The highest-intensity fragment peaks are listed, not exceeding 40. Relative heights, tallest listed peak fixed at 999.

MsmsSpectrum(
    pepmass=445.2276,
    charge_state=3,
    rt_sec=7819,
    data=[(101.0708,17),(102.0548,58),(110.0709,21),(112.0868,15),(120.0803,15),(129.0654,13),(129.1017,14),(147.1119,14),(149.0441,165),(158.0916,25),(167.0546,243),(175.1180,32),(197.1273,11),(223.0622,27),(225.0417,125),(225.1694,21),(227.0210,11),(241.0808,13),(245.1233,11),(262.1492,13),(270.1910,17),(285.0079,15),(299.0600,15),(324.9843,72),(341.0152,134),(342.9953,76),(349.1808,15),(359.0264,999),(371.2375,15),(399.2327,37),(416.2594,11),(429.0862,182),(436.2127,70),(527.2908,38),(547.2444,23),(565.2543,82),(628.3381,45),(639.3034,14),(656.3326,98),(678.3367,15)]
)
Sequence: RLEQEIESSSR - 0.99
Formula: C53H92N18O22
Theoretical neutral mass: 1332.6634 Da
Precursor error: -1.8 ppm
Cleavages seen: 9 of 10
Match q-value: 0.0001
Protein: Major antigen (Bma-lfi-1.2, A0A4E9EQ38)
Residues: 984-994
Stretches of unproven order: R1-L2
Peak identities:
mz,ion
175.1180,y1
262.1492,y2
349.1808,y3
436.2127,y4
565.2543,y5
678.3367,y6
270.1910,b2
399.2327,b3
527.2908,b4
656.3326,b5
158.0916,y1-NH3
245.1233,y2-NH3
547.2444,y5-H2O
639.3034,b5-NH3
371.2375,a3
628.3381,a5
101.0708,Imm-Q
102.0548,Imm-E
112.0868,Imm-R-NH3

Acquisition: Origin (species): Brugia malayi. The sample: material: whole worms; time: adult male; treatment: PNGase F deglycosylation in 18O water; extract: total tryptic peptides (no enrichment). Proteins were cut into peptides with trypsin. The mass spectrometer used for acquisition was Q Exactive.